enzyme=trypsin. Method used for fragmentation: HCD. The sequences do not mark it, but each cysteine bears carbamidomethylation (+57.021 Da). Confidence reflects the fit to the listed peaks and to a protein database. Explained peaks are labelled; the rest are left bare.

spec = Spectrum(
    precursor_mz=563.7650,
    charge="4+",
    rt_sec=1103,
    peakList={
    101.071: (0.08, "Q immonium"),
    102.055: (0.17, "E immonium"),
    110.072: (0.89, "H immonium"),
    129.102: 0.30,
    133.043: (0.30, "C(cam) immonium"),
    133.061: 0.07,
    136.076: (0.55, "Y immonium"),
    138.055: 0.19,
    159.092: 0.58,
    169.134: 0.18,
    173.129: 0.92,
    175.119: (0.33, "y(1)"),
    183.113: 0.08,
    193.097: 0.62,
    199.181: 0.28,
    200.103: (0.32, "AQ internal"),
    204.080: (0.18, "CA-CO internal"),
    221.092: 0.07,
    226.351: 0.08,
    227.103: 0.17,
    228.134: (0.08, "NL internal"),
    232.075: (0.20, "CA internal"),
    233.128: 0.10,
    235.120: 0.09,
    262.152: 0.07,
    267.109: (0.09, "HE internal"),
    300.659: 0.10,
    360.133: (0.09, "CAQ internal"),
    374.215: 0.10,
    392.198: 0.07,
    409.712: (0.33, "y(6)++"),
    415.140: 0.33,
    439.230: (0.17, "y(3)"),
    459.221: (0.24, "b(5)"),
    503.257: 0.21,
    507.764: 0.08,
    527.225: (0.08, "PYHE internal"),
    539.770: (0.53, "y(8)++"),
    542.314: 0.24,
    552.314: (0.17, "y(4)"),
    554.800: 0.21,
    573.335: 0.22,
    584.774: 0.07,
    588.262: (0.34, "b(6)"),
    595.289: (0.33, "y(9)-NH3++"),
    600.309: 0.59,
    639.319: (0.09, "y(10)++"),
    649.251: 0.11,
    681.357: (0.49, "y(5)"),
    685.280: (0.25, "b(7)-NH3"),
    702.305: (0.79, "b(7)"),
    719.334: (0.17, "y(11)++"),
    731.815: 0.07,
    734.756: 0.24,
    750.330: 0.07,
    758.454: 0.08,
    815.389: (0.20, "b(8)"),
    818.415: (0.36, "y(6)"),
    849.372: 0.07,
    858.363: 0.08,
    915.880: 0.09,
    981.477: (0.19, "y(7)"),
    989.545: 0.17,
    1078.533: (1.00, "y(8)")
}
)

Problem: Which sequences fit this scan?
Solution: KGGSEENLCAQPYHEIYTR 99%

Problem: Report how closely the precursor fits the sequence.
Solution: That is an error of -0.8 ppm, since the calculated m/z is 563.7655.

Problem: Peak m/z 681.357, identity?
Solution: The signal at m/z 681.357 is annotated y(5): the last 5 residues (EIYTR), charge 1+.

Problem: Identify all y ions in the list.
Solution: y1, y3, y4, y5, y6, y7, y8, y10 and y11.